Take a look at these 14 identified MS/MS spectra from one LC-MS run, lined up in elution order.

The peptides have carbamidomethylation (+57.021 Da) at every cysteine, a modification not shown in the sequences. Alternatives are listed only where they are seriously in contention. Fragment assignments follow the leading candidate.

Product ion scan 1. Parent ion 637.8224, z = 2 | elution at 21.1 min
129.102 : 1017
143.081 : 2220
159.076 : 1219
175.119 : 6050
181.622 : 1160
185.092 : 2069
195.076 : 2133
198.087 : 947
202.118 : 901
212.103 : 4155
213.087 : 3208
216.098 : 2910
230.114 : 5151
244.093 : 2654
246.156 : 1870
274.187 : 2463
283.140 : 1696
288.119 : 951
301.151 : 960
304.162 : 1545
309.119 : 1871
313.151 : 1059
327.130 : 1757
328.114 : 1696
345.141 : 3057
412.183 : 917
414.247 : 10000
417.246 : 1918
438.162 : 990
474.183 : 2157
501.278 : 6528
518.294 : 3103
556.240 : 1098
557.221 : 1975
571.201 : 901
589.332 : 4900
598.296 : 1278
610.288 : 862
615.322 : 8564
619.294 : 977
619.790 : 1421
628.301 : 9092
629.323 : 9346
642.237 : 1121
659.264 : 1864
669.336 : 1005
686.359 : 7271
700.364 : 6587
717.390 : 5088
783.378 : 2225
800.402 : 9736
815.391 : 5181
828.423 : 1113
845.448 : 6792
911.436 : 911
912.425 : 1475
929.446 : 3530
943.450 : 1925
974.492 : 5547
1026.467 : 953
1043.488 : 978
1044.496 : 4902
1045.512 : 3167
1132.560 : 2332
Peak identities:
175.12  y1 +R
304.16  y2 +E
417.25  y3 +I
518.29  y4 +T
589.33  y5 +A
717.39  y6 +Q
845.45  y7 +Q
974.49  y8 +E
1132.56  y10 +SA
143.08  b2 +AA
230.11  b3 +S
301.15  b4 +A
700.36  y6-NH3
828.42  y7-NH3
212.10  b3-H2O
283.14  b4-H2O
412.18  b5-H2O
202.12  a3
288.12  internal SAE
Peptide: AASAEQQATIER
Estimated probability: 0.99
Molecular formula: C51H87N17O21 | Calculated monoisotopic mass: 1273.6262 Da | Error: +3.1 ppm | Residues whose order the peaks leave open: none
Probable second peptide in the scan: QTTQDAPEEVR, charge 2, m/z 637.31; its peaks: y2 274.19, y5 629.32, y7 815.39, y8 943.45, y9 1044.50

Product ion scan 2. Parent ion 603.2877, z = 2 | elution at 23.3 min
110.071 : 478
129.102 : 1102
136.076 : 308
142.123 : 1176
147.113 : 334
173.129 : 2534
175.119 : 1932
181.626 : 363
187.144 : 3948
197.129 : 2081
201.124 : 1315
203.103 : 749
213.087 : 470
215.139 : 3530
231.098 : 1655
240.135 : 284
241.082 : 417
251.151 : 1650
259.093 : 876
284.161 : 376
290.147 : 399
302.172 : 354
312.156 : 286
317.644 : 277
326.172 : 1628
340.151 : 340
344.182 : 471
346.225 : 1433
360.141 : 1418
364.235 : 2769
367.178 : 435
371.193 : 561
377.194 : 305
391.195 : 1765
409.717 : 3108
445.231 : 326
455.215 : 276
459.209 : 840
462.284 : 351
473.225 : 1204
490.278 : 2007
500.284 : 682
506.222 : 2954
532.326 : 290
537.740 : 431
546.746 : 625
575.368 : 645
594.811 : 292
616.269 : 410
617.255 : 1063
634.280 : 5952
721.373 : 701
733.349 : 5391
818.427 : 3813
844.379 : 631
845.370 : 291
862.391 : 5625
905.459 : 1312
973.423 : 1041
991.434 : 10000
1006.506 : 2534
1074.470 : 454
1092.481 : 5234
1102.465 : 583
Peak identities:
175.12  y1 +R
290.15  y2 +D
391.20  y3 +T
506.22  y4 +D
634.28  y5 +Q
317.64  y5^2
733.35  y6 +V
367.18  y6^2
862.39  y7 +E
991.43  y8 +E
1092.48  y9 +T
546.75  y9^2
215.14  b2 +IT
344.18  b3 +E
473.23  b4 +E
616.27  y5-H2O
617.26  y5-NH3
844.38  y7-H2O
845.37  y7-NH3
973.42  y8-H2O
1074.47  y9-H2O
537.74  y9-H2O^2
197.13  b2-H2O
326.17  b3-H2O
455.22  b4-H2O
187.14  a2
445.23  a4
203.10  internal TE-CO
213.09  internal TE-H2O
231.10  internal TE
241.08  internal EE-H2O
259.09  internal EE
360.14  internal TEE
459.21  internal TEEV
Peptide: ITEEVQDTDR
Estimated probability: 0.99
Molecular formula: C48H80N14O22 | Calculated monoisotopic mass: 1204.5572 Da | Error: +3.1 ppm | Residues whose order the peaks leave open: none

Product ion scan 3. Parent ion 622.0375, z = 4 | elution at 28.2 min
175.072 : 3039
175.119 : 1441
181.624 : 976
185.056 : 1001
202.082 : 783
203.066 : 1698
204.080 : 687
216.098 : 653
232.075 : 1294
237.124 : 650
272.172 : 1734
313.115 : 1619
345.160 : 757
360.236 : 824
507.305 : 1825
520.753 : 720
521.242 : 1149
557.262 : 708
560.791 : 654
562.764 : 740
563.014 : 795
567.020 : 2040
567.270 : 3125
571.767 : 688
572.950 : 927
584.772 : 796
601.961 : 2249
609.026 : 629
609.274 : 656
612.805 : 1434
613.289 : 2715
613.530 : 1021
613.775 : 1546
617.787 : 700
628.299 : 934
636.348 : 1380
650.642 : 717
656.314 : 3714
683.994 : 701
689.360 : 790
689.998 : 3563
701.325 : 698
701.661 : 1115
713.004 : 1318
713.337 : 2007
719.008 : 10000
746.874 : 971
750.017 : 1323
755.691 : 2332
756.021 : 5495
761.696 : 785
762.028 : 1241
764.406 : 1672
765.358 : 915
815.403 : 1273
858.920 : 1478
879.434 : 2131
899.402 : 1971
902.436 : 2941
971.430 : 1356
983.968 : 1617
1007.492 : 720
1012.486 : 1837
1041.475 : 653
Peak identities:
175.12  y1 +R
360.24  y3 +GK
507.31  y4 +F
636.35  y5 +E
764.41  y6 +Q
879.43  y7 +D
1007.49  y8 +Q
560.79  y9^2 +L
689.36  y11^2 +KE
746.87  y12^2 +D
815.40  y13^2 +H
858.92  y14^2 +S
572.95  y14^3
902.44  y15^2 +S
601.96  y15^3
983.97  y16^2 +Y
656.31  y16^3
690.00  y17^3 +T
719.01  y18^3 +S
761.70  y19^3 +Q
203.07  b2 +DS
185.06  b2-H2O
313.12  b3-H2O
175.07  a2
216.10  internal SQ
762.03  y19^3 isotope
Peptide: DSQSTYSSHDKELQDQEFGKR
Estimated probability: 0.99
Molecular formula: C103H157N31O41 | Calculated monoisotopic mass: 2484.1153 Da | Error: +2.2 ppm | Residues whose order the peaks leave open: D1-S2, K11-E12, G19-K20

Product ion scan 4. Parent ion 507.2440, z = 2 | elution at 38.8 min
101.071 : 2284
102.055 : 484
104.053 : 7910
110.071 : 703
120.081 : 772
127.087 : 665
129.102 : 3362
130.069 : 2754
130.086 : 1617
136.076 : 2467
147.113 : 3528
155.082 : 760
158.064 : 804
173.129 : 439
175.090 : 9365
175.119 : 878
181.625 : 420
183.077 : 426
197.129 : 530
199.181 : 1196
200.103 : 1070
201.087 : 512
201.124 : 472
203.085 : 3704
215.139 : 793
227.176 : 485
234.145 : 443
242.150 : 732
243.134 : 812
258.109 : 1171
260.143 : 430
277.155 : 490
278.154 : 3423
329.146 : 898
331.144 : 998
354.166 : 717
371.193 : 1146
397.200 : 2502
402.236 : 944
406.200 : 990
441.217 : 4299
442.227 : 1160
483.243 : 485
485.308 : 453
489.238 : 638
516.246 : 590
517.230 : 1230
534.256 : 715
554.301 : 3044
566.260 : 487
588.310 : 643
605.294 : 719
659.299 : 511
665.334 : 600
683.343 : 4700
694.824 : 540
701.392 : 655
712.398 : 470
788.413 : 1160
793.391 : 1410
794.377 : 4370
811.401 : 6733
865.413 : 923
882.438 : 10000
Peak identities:
147.11  y1 +K
278.15  y2 +M
441.22  y3 +Y
554.30  y4 +L
683.34  y5 +E
811.40  y6 +Q
882.44  y7 +A
203.09  b2 +MA
331.14  b3 +Q
129.10  y1-H2O
130.09  y1-NH3
260.14  y2-H2O
665.33  y5-H2O
793.39  y6-H2O
794.38  y6-NH3
397.20  y6-H2O^2
865.41  y7-NH3
175.09  a2
200.10  internal AQ
215.14  internal EL-CO
243.13  internal EL
258.11  internal QE
277.16  internal LY
329.15  internal AQE
371.19  internal QEL
406.20  internal ELY
442.23  internal AQEL
534.26  internal QELY
101.07  Imm-Q
102.06  Imm-E
104.05  Imm-M
136.08  Imm-Y
Peptide: MAQELYMK
Estimated probability: 0.99
Molecular formula: C44H72N10O13S2 | Calculated monoisotopic mass: 1012.4722 Da | Error: +1.3 ppm | Residues whose order the peaks leave open: none

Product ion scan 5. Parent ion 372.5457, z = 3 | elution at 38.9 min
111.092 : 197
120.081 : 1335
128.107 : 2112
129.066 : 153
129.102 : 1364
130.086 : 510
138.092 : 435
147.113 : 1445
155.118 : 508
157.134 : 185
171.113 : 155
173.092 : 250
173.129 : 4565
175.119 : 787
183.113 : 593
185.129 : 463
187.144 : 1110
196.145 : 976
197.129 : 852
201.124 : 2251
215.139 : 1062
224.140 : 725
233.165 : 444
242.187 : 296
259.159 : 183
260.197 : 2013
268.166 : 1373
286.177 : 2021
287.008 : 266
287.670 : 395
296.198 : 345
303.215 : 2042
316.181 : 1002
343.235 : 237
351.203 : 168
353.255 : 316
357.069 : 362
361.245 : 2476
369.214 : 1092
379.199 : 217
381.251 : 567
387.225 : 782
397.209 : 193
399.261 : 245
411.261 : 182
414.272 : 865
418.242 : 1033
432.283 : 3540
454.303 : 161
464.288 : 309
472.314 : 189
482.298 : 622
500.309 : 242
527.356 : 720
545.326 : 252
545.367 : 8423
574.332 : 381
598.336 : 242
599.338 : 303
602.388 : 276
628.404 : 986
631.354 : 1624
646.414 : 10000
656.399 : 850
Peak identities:
175.12  y1 +R
303.22  y2 +K
418.24  y3 +D
259.16  y4^2 +V
574.33  y5 +G
287.67  y5^2
631.35  y6 +G
316.18  y6^2
197.13  a2
120.08  Imm-F
Peptide: [Gln->pyro-Glu]-QIFLGGVDKR
Estimated probability: 0.90
Molecular formula: C51H82N14O14 | Calculated monoisotopic mass: 1114.6135 Da | Error: +1.6 ppm | Residues whose order the peaks leave open: Q1-L4

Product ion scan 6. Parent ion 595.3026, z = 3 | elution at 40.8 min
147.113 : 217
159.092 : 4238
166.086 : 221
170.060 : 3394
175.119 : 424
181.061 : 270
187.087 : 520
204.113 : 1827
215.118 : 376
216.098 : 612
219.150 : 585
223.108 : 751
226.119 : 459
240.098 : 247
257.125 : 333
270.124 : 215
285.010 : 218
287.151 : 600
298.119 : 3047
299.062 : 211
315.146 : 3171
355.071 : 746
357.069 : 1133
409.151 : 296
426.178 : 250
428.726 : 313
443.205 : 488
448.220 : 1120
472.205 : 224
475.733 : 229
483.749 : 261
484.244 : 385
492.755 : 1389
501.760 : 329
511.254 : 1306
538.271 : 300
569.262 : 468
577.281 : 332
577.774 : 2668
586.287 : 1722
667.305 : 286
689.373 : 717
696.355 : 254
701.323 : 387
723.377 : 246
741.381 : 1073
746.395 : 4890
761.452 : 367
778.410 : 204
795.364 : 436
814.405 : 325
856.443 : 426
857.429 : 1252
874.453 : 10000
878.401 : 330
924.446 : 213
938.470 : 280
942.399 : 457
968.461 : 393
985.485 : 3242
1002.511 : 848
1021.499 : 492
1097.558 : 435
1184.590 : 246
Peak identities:
147.11  y1 +K
701.32  y6
814.41  y7 +L
1097.56  y10 +PSV
1184.59  y11 +S
741.38  y14^2 +PSI
216.10  b2 +TN
Peptide: TNSPSISPSVLSNSEHK
Estimated probability: 0.90
Molecular formula: C74H122N22O29 | Calculated monoisotopic mass: 1782.8748 Da | Error: +6.3 ppm | Residues whose order the peaks leave open: T1-N2, P4-I6, P8-V10, S12-H16

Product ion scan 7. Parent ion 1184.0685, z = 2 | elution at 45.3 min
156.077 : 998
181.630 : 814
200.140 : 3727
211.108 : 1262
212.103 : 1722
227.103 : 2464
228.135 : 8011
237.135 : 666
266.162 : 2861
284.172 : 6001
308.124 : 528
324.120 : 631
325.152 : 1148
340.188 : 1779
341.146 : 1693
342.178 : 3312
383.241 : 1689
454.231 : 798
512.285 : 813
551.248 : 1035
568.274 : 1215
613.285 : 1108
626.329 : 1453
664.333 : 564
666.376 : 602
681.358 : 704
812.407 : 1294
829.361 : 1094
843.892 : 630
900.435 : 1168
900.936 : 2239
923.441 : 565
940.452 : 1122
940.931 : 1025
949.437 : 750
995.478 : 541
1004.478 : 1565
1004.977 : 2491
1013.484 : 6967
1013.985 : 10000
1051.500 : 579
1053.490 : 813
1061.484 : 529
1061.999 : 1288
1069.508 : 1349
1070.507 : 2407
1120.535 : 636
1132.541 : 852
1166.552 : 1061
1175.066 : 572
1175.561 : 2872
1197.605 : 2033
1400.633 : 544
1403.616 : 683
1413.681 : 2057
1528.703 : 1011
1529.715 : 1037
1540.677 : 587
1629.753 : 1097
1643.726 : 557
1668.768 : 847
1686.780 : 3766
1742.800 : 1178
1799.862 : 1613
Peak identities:
284.17  y2 +HK
383.24  y3 +V
512.29  y4 +E
626.33  y5 +N
812.41  y6 +W
1069.51  y8 +EQ
1197.61  y9 +K
1413.68  y11 +TD
1528.70  y12 +D
1629.75  y13 +T
1686.78  y14 +G
843.89  y14^2
1799.86  y15 +L
900.44  y15^2
1013.48  y17^2 +PE
1070.51  y18^2 +N
228.14  b2 +NL
342.18  b3 +N
568.27  b5 +PE
681.36  b6 +L
266.16  y2-H2O
923.44  y7-NH3
1051.50  y8-H2O
1668.77  y14-H2O
1004.48  y17-H2O^2
1004.98  y17-NH3^2
1062.00  y18-NH3^2
211.11  b2-NH3
325.15  b3-NH3
551.25  b5-NH3
664.33  b6-NH3
200.14  a2
1175.07  p-H2O^2
1175.56  p-NH3^2
212.10  internal NP
227.10  internal PE
237.14  internal VH
340.19  internal PEL
341.15  internal NPE
454.23  internal LNPE
613.29  internal PELGTD
900.94  y15^2 isotope
1013.99  y17^2 isotope
1529.72  y12 isotope
Peptide: NLNPELGTDTDKEQWNEVHK
Estimated probability: 0.99
Molecular formula: C101H155N29O37 | Calculated monoisotopic mass: 2366.1139 Da | Error: +3.6 ppm | Residues whose order the peaks leave open: N1-L2, P4-E5, T10-D11, E13-Q14, H19-K20

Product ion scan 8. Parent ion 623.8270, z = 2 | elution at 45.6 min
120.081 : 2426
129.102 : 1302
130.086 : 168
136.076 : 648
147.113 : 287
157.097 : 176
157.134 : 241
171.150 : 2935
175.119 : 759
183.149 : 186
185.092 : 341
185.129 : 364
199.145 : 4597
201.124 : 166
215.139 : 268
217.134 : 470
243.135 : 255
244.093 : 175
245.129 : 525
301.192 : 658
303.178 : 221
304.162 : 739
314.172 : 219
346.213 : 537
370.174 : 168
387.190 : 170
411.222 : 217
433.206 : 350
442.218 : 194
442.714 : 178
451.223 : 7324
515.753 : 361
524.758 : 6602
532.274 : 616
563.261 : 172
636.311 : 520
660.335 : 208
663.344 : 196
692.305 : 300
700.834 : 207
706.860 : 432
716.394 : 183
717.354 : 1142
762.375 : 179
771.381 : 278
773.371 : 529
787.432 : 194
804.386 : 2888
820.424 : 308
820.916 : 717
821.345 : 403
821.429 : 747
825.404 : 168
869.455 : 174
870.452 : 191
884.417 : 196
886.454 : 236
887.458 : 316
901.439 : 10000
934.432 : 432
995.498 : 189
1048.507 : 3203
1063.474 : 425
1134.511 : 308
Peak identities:
175.12  y1 +R
304.16  y2 +E
433.21  y3 +E
532.27  y4 +V
660.34  y5 +Q
717.35  y6 +G
804.39  y7 +S
901.44  y8 +P
451.22  y8^2
1048.51  y9 +F
524.76  y9^2
199.15  b2 +VV
346.21  b3 +F
884.42  y8-NH3
442.22  y8-H2O^2
442.71  y8-NH3^2
515.75  y9-H2O^2
171.15  a2
157.10  internal PS-CO
185.09  internal PS
217.13  internal FP-CO
245.13  internal FP
370.17  internal PSGQ
120.08  Imm-F
Peptide: VVFPSGQVEER
Estimated probability: 0.99
Molecular formula: C55H87N15O18 | Calculated monoisotopic mass: 1245.6354 Da | Error: +3.3 ppm | Residues whose order the peaks leave open: none

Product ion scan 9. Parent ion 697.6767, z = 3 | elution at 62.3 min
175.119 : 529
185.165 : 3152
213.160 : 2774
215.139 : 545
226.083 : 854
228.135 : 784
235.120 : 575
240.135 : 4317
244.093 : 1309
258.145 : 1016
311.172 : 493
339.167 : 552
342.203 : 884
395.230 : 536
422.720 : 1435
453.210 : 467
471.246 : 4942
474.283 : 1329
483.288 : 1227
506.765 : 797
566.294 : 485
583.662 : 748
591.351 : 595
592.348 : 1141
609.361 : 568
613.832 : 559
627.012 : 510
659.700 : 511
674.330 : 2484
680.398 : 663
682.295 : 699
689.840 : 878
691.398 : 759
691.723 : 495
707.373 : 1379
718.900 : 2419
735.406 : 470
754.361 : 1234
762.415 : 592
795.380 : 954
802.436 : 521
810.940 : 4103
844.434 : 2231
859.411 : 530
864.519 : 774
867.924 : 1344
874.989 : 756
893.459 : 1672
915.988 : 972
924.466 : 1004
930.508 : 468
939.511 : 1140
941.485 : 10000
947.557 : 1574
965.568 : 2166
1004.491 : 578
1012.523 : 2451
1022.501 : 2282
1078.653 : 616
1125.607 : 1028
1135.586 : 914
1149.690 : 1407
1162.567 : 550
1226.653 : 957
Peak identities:
691.40  y6
893.46  y8 +SD
1022.50  y9 +E
1135.59  y10 +I
689.84  y12^2 +DQ
754.36  y13^2 +E
867.92  y15^2 +NL
924.47  y16^2 +L
244.09  b2 +EN
1004.49  y9-H2O
859.41  y15-NH3^2
226.08  b2-H2O
339.17  b3-H2O
453.21  b4-H2O
566.29  b5-H2O
Peptide: ENLNLEDQIESDSSELKK
Estimated probability: 0.90
Molecular formula: C86H143N23O37 | Calculated monoisotopic mass: 2090.0015 Da | Error: +3.2 ppm | Residues whose order the peaks leave open: E1-N2, N4-L5, D7-Q8, S11-D12, S13-K18

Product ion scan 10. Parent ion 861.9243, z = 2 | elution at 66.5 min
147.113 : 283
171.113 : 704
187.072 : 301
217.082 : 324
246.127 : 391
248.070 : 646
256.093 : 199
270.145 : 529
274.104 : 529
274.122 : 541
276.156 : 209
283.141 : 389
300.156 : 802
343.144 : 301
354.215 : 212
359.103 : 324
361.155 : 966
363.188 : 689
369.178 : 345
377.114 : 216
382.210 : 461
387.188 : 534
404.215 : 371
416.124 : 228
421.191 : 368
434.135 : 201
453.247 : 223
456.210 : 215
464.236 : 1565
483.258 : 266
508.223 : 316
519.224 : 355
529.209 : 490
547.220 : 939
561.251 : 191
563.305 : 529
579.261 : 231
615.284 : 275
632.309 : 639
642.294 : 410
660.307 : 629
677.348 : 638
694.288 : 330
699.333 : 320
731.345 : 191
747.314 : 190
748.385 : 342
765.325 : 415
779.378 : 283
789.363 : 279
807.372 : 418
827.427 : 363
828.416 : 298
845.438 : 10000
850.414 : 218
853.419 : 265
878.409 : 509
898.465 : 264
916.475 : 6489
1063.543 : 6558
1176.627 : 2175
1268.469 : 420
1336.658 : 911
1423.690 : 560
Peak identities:
147.11  y1 +K
276.16  y2 +E
363.19  y3 +S
464.24  y4 +T
563.31  y5 +V
677.35  y6 +N
748.39  y7 +A
845.44  y8 +P
916.48  y9 +A
1063.54  y10 +F
1176.63  y11 +L
1336.66  y12 +C
1423.69  y13 +S
171.11  b2 +LG
300.16  b3 +E
387.19  b4 +S
547.22  b5 +C
660.31  b6 +L
807.37  b7 +F
878.41  b8 +A
827.43  y8-H2O
828.42  y8-NH3
898.47  y9-H2O
369.18  b4-H2O
529.21  b5-H2O
642.29  b6-H2O
789.36  b7-H2O
519.22  a5
632.31  a6
779.38  a7
850.41  a8
187.07  internal GE
217.08  internal ES
246.13  internal CL-CO
248.07  internal SC
256.09  internal GES-H2O
274.10  internal GES
274.12  internal CL
283.14  internal PAN
343.14  internal SCL-H2O
359.10  internal ESC-H2O
361.16  internal SCL
377.11  internal ESC
382.21  internal PANV
421.19  internal CLF
434.14  internal GESC
483.26  internal PANVT
508.22  internal SCLF
Peptide: LGESCLFAPANVTSEK
Estimated probability: 0.99
Molecular formula: C74H119N19O26S | Calculated monoisotopic mass: 1721.8294 Da | Error: +2.7 ppm | Residues whose order the peaks leave open: L1-G2

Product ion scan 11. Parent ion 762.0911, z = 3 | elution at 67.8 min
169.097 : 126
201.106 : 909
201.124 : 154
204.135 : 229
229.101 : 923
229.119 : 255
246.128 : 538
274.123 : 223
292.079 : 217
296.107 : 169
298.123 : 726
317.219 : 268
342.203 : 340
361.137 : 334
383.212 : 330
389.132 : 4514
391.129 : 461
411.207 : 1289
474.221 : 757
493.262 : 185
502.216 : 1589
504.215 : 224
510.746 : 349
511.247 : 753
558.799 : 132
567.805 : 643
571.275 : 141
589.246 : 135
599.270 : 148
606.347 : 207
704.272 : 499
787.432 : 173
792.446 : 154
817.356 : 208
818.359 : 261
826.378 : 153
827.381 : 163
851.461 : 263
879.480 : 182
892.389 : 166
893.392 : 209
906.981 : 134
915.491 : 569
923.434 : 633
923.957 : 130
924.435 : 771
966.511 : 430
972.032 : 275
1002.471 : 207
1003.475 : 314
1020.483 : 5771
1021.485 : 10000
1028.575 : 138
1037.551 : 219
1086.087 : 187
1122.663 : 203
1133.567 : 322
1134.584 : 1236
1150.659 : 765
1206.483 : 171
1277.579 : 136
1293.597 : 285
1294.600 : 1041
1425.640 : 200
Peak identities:
493.26  y5
606.35  y6 +L
792.45  y8 +SV
879.48  y9 +S
966.51  y10 +S
1037.55  y11 +A
567.81  y12^2 +P
787.43  y16^2
851.46  y17^2 +Q
915.49  y18^2 +Q
972.03  y19^2 +L
1028.58  y20^2 +L
1086.09  y21^2 +D
229.12  b2 +LD
342.20  b3 +L
1150.66  b10
558.80  y12-H2O^2
906.98  y18-NH3^2
201.12  a2
1122.66  a10
Peptide: LDLLQQRPSVPASSSVLGTTSK
Estimated probability: 0.99
Molecular formula: C98H170N28O34 | Calculated monoisotopic mass: 2283.2434 Da | Error: +3.5 ppm | Residues whose order the peaks leave open: R7-V10, S15-V16, G18-K22

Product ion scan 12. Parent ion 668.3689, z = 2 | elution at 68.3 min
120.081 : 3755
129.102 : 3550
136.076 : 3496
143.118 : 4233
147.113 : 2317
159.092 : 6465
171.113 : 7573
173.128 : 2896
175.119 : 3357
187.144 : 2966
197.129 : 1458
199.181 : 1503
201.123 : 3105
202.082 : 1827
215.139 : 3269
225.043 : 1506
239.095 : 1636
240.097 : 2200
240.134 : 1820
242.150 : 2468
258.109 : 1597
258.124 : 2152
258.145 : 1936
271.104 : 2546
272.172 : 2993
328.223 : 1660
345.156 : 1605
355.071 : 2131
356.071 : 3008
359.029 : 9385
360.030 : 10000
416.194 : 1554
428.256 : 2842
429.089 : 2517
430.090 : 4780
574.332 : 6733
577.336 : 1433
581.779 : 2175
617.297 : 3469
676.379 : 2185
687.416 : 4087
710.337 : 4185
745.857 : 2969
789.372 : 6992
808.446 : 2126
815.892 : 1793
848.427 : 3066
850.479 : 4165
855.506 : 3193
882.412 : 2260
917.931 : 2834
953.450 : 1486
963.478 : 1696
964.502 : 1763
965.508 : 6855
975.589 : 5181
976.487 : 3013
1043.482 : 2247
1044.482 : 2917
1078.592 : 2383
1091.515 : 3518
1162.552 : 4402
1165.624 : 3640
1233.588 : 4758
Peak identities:
175.12  y1 +R
574.33  y6
687.42  y7 +L
850.48  y8 +Y
965.51  y9 +D
1078.59  y10 +L
1165.62  y11 +S
171.11  b2 +VA
258.15  b3 +S
240.13  b3-H2O
143.12  a2
136.08  Imm-Y
Peptide: VASLDYLGTVAAR
Estimated probability: 0.99
Molecular formula: C59H98N16O19 | Calculated monoisotopic mass: 1334.7194 Da | Error: +2.9 ppm | Residues whose order the peaks leave open: V1-A2, G8-A12
Probable second peptide in the scan: VAAWSAWAADQGDFEKPR, charge 3, m/z 668.99; its peaks: b3 242.15, y2 272.17, y5 676.38, y7 848.43, y8 976.49, y9 1091.52, y10 1162.55, y11 1233.59

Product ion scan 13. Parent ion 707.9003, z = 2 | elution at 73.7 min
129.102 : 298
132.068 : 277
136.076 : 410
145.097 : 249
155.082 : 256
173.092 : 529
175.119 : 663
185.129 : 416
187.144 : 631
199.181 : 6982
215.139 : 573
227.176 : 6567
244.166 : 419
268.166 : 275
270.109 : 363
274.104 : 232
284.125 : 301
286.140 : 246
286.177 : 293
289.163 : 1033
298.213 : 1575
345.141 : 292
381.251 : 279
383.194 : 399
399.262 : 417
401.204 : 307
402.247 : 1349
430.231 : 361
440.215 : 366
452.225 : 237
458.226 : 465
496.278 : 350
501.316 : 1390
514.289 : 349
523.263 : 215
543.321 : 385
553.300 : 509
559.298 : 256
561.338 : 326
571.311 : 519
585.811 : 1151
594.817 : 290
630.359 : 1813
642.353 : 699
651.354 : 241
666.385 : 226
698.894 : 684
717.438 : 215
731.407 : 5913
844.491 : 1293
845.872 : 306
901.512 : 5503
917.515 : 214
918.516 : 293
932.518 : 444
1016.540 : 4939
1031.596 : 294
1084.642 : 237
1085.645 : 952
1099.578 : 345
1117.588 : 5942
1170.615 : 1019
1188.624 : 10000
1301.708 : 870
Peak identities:
175.12  y1 +R
289.16  y2 +N
402.25  y3 +I
501.32  y4 +V
630.36  y5 +E
731.41  y6 +T
844.49  y7 +L
901.51  y8 +G
1016.54  y9 +D
1117.59  y10 +T
559.30  y10^2
1188.62  y11 +A
594.82  y11^2
1301.71  y12 +L
651.35  y12^2
227.18  b2 +IL
298.21  b3 +A
399.26  b4 +T
514.29  b5 +D
571.31  b6 +G
1099.58  y10-H2O
1170.62  y11-H2O
585.81  y11-H2O^2
642.35  y12-H2O^2
381.25  b4-H2O
496.28  b5-H2O
553.30  b6-H2O
666.39  b7-H2O
199.18  a2
698.89  p-H2O^2
145.10  internal AT-CO
155.08  internal AT-H2O
173.09  internal AT
185.13  internal LA
187.14  internal LT-CO
215.14  internal LT
268.17  internal LAT-H2O
274.10  internal TDG
286.14  internal DGL
286.18  internal LAT
345.14  internal ATDG
401.20  internal LATD
Peptide: ILATDGLTEVINR
Estimated probability: 0.99
Molecular formula: C61H107N17O21 | Calculated monoisotopic mass: 1413.7827 Da | Error: +2.3 ppm | Residues whose order the peaks leave open: none

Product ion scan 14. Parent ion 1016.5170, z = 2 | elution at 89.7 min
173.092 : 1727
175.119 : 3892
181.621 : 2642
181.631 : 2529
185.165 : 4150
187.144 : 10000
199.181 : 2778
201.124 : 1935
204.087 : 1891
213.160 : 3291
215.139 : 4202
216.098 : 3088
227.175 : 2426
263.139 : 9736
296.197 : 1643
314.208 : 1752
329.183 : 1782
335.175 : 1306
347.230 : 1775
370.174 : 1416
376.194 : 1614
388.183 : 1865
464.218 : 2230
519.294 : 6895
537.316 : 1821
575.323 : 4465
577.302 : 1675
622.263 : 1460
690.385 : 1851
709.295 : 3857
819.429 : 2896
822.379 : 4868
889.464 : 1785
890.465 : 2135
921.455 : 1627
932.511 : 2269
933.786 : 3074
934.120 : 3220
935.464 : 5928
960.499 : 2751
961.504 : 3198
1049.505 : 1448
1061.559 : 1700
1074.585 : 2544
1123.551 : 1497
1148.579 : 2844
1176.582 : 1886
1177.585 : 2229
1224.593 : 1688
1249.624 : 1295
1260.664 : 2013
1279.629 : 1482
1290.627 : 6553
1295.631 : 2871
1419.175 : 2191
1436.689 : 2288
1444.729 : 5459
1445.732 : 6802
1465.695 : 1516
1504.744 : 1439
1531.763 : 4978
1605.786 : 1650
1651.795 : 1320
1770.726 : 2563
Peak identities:
921.46  y7
1049.51  y8 +Q
1148.58  y9 +V
1444.73  y12 +PAQ
1531.76  y13 +S
173.09  b2 +AT
388.18  b4 +SQ
370.17  b4-H2O
1445.73  y12 isotope
Peptide: ATSQISPAQVQGYFMLYK
Estimated probability: 0.90
Molecular formula: C93H142N22O27S | Calculated monoisotopic mass: 2031.0135 Da | Error: +2.9 ppm | Residues whose order the peaks leave open: A1-T2, S3-Q4, P7-Q9, G12-K18
Probable second peptide in the scan: LISLTDENALAGNEELTVK, charge 2, m/z 1015.54; its peaks: b2 227.18, b3 314.21, y3 347.23, y8 889.46, y9 960.50

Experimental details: The sample material stems from Cricetulus griseus. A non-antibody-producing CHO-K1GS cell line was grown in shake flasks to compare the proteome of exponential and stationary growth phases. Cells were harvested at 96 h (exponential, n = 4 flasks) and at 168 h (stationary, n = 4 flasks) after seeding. Sample conditions: strain: CHO-K1GS (non-antibody producing); material: cell pellet; medium: CD FortiCHO with 4 mM L-glutamine; treatment: cycloheximide before harvest; dose: 100 µg/ml for 5 min; time: 96 h (exponential phase). Proteolysis: trypsin. Data were collected with HCD fragmentation on Orbitrap Eclipse.